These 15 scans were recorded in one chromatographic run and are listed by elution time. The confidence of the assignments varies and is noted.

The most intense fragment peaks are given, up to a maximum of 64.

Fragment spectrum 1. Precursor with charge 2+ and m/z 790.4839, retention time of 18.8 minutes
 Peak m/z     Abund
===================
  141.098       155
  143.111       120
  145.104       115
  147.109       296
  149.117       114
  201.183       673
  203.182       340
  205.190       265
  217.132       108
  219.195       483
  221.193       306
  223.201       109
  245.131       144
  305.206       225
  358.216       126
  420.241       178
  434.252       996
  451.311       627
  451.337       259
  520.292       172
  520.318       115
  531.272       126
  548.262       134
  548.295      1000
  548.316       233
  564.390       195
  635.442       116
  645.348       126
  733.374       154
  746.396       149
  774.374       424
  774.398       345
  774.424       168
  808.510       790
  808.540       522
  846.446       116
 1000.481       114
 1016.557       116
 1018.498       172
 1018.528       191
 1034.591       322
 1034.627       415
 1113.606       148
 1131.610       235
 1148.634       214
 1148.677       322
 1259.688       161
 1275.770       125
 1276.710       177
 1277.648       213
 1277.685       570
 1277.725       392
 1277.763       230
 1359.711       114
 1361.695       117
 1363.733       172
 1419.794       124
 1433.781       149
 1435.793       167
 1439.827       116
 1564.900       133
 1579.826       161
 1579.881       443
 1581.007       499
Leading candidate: (+304.21)-DGAQGIVAIK(+304.21) (fairly confident, 95%)
Intensity explained: 17%; Protein match: Protein-glutamate methylesterase/protein-glutamine glutaminase (cheB, A0A097QWU5); Protein positions: 298-307
Labelled peaks: {"548.295": "b3", "451.311": "y1", "305.206": "whole tag", "564.390": "y2", "420.241": "b1", "520.292": "a3", "733.374": "b5", "635.442": "y3", "846.446": "b6", "1016.557": "b8"}

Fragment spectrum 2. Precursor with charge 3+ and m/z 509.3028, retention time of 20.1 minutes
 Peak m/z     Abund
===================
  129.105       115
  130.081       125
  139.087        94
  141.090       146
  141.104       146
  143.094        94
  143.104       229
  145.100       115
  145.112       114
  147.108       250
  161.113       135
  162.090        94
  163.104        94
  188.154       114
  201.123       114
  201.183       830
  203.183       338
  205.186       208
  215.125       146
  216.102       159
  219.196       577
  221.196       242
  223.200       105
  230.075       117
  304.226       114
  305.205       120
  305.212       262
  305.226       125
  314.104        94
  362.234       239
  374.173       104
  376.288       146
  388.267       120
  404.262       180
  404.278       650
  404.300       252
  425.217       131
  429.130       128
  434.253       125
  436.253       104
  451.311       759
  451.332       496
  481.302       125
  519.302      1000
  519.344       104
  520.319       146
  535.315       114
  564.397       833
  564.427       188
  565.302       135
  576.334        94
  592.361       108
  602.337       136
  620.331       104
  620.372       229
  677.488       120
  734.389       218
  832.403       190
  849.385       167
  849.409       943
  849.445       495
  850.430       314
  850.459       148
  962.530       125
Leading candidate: (+304.21)-VDTNDILK(+304.21) (fairly confident, 95%)
Intensity explained: 38%; Protein match: ATPase (TEU_02040, A0A097QRV5); Protein positions: 93-100
Labelled peaks: {"519.302": "b2", "849.409": "b5", "564.397": "y2", "451.311": "y1", "404.278": "b1", "305.212": "whole tag", "734.389": "b4", "832.403": "b5-NH3", "376.288": "a1", "602.337": "b3-H2O", "962.530": "b6", "677.488": "y3", "592.361": "a3", "620.331": "b3"}

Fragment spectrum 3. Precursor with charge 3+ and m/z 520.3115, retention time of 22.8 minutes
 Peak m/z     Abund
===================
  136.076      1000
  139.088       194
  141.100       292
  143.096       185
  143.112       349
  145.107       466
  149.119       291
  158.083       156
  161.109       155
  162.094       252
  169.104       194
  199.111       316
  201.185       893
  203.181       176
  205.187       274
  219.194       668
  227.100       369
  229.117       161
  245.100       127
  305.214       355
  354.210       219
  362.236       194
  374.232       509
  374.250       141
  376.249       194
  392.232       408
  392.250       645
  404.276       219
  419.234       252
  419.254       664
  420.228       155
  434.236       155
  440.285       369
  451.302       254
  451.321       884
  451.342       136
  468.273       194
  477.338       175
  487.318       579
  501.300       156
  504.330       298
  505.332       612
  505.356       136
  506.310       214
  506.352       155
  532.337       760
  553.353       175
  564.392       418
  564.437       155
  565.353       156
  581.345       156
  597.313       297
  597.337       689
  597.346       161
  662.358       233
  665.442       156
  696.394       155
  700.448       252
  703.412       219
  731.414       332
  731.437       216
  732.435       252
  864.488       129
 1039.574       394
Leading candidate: (+304.21)-SLPEYTLK(+304.21) (fairly confident, 95%)
Intensity explained: 26%; Protein match: Peptide transporter (TEU_03455, A0A097QSL4); Protein positions: 12-19
Labelled peaks: {"136.076": "imm(Y)", "451.321": "y1", "392.250": "b1", "505.332": "b2", "487.318": "b2-H2O", "564.392": "y2", "305.214": "whole tag", "731.414": "b4", "477.338": "a2", "665.442": "y3"}

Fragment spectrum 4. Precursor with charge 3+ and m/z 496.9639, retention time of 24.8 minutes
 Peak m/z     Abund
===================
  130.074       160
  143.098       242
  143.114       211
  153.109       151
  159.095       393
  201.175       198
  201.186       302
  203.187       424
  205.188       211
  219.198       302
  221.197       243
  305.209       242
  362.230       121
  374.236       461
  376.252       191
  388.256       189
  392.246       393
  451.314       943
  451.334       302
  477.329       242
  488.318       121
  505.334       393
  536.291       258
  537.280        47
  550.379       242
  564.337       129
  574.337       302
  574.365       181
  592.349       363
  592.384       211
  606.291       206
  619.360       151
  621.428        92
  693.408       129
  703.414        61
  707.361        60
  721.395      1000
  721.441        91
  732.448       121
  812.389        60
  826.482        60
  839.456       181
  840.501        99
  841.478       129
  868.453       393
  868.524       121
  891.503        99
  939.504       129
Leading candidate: (+304.21)-SLSEFAVK(+304.21) (fairly confident, 95%)
Intensity explained: 43%; Protein match: GGDEF domain-containing protein (TEU_10800, A0A097QWB6); Protein positions: 661-668
Labelled peaks: {"721.395": "b4", "451.314": "y1", "868.453": "b5", "392.246": "b1", "505.334": "b2", "592.349": "b3", "574.337": "b3-H2O", "305.209": "whole tag", "477.329": "a2", "550.379": "y2", "693.408": "a4", "939.504": "b6", "621.428": "y3", "703.414": "b4-H2O"}

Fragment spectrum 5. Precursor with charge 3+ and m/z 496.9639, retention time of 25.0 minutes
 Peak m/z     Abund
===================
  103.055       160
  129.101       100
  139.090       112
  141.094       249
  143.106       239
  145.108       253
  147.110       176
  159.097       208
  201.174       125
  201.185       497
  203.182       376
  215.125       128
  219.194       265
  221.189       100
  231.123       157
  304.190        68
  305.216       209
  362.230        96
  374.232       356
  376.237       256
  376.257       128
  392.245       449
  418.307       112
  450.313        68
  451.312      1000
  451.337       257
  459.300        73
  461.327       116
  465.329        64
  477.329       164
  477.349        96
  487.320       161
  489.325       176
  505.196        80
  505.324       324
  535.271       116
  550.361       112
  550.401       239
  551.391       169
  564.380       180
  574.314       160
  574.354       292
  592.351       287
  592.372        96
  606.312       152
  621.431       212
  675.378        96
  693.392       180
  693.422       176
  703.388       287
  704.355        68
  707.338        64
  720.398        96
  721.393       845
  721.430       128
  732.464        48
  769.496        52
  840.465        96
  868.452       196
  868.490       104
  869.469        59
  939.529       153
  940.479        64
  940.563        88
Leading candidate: (+304.21)-SLSEFAVK(+304.21) (fairly confident, 95%)
Intensity explained: 43%; Protein match: GGDEF domain-containing protein (TEU_10800, A0A097QWB6); Protein positions: 661-668
Labelled peaks: {"451.312": "y1", "721.393": "b4", "392.245": "b1", "505.324": "b2", "574.354": "b3-H2O", "592.351": "b3", "703.388": "b4-H2O", "376.237": "y4-NH3++", "550.401": "y2", "621.431": "y3", "305.216": "whole tag", "564.380": "a3", "477.329": "a2", "487.320": "b2-H2O", "939.529": "b6", "868.490": "b5", "840.465": "a5"}

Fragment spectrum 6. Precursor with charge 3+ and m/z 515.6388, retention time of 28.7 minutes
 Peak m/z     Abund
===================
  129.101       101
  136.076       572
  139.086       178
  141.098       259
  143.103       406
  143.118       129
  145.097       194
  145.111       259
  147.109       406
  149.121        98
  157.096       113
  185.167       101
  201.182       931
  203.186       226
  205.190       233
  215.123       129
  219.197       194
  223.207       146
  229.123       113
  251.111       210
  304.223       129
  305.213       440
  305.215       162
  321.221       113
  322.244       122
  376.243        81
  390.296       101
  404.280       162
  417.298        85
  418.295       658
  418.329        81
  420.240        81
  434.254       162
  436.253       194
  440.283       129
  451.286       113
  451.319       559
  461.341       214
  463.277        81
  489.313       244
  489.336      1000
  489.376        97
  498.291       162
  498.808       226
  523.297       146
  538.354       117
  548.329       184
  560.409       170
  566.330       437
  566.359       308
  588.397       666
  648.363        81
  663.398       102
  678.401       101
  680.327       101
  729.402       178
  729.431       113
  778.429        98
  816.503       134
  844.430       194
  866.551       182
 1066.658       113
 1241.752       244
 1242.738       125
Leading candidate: (+304.21)-IAVIDYDK(+304.21) (fairly confident, 95%)
Intensity explained: 38%; Protein match: ATPase (TEU_10750, A0A097QWB5); Protein positions: 3-10
Labelled peaks: {"489.336": "b2", "588.397": "b3", "418.295": "b1", "136.076": "imm(Y)", "451.319": "y1", "305.213": "whole tag", "566.359": "y2", "461.341": "a2", "844.430": "y4", "548.329": "y2-H2O", "729.402": "y3", "560.409": "a3", "816.503": "b5", "390.296": "a1"}

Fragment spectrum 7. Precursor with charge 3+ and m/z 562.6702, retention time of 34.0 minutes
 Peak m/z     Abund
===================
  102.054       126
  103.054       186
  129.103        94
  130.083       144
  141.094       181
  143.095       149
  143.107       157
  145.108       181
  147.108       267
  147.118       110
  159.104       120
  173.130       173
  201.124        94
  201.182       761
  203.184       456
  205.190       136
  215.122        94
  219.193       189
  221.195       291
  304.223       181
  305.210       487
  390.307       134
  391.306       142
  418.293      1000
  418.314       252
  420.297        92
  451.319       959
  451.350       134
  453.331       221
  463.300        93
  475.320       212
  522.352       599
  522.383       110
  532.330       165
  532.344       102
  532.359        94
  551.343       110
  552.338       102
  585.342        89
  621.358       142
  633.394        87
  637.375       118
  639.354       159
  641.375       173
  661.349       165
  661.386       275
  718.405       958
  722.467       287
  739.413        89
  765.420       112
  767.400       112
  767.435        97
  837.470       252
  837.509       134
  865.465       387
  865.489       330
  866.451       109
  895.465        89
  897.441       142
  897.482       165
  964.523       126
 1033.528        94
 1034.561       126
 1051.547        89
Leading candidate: (+304.21)-LGGEGFVSLAK(+304.21) (confident, 99%)
Intensity explained: 43%; Protein match: Leucine--tRNA ligase (leuS, A0A097QTN9); Protein positions: 809-819
Labelled peaks: {"418.293": "b1", "451.319": "y1", "718.405": "b5", "522.352": "y2", "305.210": "whole tag", "865.465": "b6", "722.467": "y4", "661.386": "b4", "837.470": "a6", "475.320": "b2", "390.307": "a1", "102.054": "imm(E)", "964.523": "b7", "532.344": "b3", "1033.528": "b8-H2O", "1051.547": "b8"}

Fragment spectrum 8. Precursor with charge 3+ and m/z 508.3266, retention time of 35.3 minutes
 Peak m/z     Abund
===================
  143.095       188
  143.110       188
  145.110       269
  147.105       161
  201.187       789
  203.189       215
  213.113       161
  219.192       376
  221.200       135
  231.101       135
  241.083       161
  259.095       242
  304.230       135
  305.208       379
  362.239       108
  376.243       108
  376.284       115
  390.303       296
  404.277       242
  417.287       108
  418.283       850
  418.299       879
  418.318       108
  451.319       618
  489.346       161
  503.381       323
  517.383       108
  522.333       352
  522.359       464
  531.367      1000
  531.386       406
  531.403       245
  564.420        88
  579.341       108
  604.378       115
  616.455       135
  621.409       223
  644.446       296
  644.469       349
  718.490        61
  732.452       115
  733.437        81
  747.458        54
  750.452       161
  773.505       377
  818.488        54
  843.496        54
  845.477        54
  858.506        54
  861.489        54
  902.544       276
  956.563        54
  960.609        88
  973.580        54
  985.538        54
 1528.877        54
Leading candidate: (+304.21)-LLIEEVAK(+304.21) (confident, 98%)
Intensity explained: 40%; Protein match: Uncharacterized protein (TEU_07630, A0A097QUQ8); Protein positions: 13-20
Labelled peaks: {"418.299": "b1", "451.319": "y1", "522.359": "y2", "531.386": "b2", "305.208": "whole tag", "773.505": "b4", "644.469": "b3", "503.381": "a2", "390.303": "a1", "902.544": "b5", "621.409": "y3", "750.452": "y4", "616.455": "a3", "604.378": "y3-NH3", "732.452": "y4-H2O", "733.437": "y4-NH3", "861.489": "y5-H2O"}

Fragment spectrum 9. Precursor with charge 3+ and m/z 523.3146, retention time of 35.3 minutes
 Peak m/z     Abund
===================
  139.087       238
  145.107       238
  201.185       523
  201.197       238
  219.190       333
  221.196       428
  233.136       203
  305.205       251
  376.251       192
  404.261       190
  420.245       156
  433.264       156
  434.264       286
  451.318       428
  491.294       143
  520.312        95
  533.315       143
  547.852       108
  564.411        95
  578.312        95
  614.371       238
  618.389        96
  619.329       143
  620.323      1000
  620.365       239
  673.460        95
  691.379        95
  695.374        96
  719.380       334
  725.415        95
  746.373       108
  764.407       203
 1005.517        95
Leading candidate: unknown

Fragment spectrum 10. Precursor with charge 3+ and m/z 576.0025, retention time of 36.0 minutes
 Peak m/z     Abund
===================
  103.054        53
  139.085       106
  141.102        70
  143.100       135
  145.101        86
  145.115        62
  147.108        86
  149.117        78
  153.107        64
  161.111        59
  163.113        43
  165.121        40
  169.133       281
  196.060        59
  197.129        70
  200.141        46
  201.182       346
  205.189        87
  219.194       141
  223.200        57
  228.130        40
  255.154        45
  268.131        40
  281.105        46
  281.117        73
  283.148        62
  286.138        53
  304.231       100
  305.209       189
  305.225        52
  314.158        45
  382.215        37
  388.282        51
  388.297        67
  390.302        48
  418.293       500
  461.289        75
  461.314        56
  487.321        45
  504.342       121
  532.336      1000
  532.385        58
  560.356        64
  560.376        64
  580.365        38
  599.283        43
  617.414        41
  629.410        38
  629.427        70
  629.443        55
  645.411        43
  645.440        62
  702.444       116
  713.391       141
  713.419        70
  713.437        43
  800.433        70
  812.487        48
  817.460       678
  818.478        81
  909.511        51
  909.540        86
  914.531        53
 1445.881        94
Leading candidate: no reliable match

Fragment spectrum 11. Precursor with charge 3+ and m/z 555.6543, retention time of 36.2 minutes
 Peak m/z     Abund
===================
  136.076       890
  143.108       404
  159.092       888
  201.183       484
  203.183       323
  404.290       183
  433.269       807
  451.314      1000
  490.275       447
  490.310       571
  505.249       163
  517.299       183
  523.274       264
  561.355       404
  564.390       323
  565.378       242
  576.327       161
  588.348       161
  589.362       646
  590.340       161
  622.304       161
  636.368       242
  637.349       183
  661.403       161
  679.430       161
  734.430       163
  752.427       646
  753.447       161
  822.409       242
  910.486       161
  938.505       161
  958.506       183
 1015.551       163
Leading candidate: (+304.21)-QGVYWYLK(+304.21) (fairly confident, 95%)
Intensity explained: 58%; Protein match: Type 2 DNA topoisomerase 6 subunit B (top6B, A0A097QW91); Protein positions: 187-194
Labelled peaks: {"451.314": "y1", "136.076": "imm(Y)", "159.092": "imm(W)", "433.269": "b1", "589.362": "b3", "752.427": "b4", "490.310": "b2", "561.355": "a3", "564.390": "y2", "734.430": "b4-H2O", "588.348": "y6++", "938.505": "b5"}

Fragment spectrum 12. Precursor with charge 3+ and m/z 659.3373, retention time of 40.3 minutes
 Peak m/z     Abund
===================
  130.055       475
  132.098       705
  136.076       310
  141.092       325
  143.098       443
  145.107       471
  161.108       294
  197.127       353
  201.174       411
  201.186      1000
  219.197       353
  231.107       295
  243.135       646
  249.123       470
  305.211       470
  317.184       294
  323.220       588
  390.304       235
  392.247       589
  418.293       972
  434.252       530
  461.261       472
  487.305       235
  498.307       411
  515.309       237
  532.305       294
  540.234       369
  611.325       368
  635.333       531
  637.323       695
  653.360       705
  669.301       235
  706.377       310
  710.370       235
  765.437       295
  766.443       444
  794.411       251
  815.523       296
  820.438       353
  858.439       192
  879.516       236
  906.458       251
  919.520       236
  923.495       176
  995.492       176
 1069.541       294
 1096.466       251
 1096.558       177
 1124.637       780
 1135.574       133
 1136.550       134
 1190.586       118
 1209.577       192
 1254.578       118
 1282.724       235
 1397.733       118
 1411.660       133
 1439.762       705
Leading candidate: (+304.21)-EK(+304.21)EEWEFEEL (fairly confident, 90%)
Intensity explained: 21%; Protein match: DUF356 domain-containing protein (TEU_00550, A0A097QR33); Protein positions: 133-142
Labelled peaks: {"1124.637": "b4", "132.098": "y1", "1439.762": "b6", "243.135": "y2-H2O", "434.252": "b1", "305.211": "whole tag", "498.307": "b3++", "858.439": "b8++"}

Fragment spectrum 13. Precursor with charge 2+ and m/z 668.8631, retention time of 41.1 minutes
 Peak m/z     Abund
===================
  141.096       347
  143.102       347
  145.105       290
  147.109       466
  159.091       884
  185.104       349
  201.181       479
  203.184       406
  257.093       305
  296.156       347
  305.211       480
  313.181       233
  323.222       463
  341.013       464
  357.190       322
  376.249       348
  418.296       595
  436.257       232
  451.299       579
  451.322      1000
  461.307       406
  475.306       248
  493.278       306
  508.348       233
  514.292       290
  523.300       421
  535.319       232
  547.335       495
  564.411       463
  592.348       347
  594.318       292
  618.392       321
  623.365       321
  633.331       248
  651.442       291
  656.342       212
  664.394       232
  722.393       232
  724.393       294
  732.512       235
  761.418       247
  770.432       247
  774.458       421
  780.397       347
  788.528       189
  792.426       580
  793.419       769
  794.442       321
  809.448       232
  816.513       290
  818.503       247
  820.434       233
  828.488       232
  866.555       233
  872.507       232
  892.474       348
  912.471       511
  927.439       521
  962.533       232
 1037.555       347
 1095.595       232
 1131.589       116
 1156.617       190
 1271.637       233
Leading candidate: no peptide assigned

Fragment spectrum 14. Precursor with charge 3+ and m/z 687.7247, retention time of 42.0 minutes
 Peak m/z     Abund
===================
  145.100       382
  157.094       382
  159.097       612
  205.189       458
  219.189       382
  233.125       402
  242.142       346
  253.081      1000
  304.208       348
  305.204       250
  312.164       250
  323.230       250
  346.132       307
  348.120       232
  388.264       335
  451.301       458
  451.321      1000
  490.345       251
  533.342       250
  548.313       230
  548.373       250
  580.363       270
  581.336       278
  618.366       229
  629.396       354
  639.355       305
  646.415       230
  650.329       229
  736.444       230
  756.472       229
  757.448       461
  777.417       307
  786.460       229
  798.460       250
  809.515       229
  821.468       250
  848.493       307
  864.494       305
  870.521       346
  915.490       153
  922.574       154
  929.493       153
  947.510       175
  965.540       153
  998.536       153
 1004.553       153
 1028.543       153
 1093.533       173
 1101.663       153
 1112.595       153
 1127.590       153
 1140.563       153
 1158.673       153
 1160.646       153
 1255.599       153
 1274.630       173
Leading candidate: unassigned

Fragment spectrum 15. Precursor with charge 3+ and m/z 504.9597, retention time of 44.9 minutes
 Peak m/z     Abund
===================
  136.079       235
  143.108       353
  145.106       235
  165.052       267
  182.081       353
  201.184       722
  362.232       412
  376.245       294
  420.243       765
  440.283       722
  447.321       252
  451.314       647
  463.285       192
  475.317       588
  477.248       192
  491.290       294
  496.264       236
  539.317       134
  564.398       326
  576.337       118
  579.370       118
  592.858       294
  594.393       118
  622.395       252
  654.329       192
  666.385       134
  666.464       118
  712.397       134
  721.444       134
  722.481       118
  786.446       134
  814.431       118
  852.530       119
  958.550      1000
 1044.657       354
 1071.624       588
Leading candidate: (+304.21)-GLTEEDLK(+304.21) (fairly confident, 90%)
Intensity explained: 20%; Protein match: Multidrug transporter (TEU_04935, A0A097QTD1); Protein positions: 547-554
Labelled peaks: {"451.314": "y1", "475.317": "b2", "362.232": "b1", "564.398": "y2", "447.321": "a2"}

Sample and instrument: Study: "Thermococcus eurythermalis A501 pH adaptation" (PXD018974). The sample is from Thermococcus eurythermalis. The proteome of the piezophilic hyperthermophilic archaeon Thermococcus eurythermalis A501 was profiled to study cross-stress adaptation. This dataset covers pH adaptation: cells grown at low pH (pH 4) or high pH (pH 9), compared with optimal conditions (85°C, pH 7, 2.3% NaCl), with four replicate cultures per condition quantified by 8-plex iTRAQ. Sample conditions: strain: A501; material: cells; medium: Thermococcales rich medium; time: mid-exponential phase; mixed conditions: pH 4, pH 7 (control), pH 9; genome: CP008887-CP008888. Cleaved with trypsin. Instrument of acquisition: TripleTOF 5600.